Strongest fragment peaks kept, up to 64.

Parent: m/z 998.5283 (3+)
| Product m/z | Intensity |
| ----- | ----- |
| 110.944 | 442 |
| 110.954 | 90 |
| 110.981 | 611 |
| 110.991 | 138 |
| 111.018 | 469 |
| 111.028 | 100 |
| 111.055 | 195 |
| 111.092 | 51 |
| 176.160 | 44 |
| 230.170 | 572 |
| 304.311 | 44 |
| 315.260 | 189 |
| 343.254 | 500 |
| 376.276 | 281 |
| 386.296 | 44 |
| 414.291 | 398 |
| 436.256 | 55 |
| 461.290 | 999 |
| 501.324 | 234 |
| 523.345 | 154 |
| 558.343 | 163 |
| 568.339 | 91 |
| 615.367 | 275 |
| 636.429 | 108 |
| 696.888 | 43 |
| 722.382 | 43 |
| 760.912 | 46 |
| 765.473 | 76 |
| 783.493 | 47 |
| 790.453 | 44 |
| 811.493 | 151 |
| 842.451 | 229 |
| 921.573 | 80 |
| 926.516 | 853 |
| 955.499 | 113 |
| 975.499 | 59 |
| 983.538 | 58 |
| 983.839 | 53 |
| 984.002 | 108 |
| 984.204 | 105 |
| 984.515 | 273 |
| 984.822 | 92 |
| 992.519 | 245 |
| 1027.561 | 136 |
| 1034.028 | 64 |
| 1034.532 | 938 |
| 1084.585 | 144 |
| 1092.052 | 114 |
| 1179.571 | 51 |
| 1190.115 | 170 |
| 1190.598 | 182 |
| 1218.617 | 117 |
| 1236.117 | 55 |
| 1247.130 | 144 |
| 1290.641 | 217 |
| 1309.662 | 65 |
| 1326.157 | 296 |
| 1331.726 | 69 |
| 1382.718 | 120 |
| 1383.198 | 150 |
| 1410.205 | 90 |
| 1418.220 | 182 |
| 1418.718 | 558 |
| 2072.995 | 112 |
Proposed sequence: (tmt)-LASGGPVDTGPEYQQEVDRELFK(tmt) (prob. 99%)
Elemental formula: C127[13C]8H211N31[15N]2O43; Calculated monoisotopic mass: 2992.5548 Da; Mass error: +2.8 ppm; Intensity explained: 67%; Backbone bonds with an ion: 18 of 22; Observed mass: 2992.563 Da; Residues whose order the peaks leave open: P6-V7, P11-E12, Q15-E16, V17-D18
Ion assignments: 230.170 [whole tag], 315.260 [a1], 343.254 [b1], 376.276 [y1], 386.296 [a2], 414.291 [b2], 461.290 [y5^2], 501.324 [b3], 523.345 [y2], 558.343 [b4], 568.339 [y7^2], 615.367 [b5], 636.429 [y3], 696.888 [y9^2], 760.912 [y10^2], 765.473 [y4], 783.493 [a7], 811.493 [b7], 842.451 [y11^2], 921.573 [y5], 926.516 [b8], 955.499 [y13^2], 975.499 [y14-NH3^2], 984.002 [y14^2], 992.519 [precursor-H2O^3], 1027.561 [b9], 1034.532 [y15^2], 1084.585 [b10], 1092.052 [y16^2], 1179.571 [b20^2], 1190.115 [y18^2], 1218.617 [y19^2], 1236.117 [b21^2], 1247.130 [y20^2], 1290.641 [y21^2], 1309.662 [b22^2], 1326.157 [y22^2], 2072.995 [b18]

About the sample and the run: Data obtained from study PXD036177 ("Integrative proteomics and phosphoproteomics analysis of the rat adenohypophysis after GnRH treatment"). Origin (species): Rattus norvegicus. For digestion, trypsin was used. Instrument: Q Exactive HF, HCD.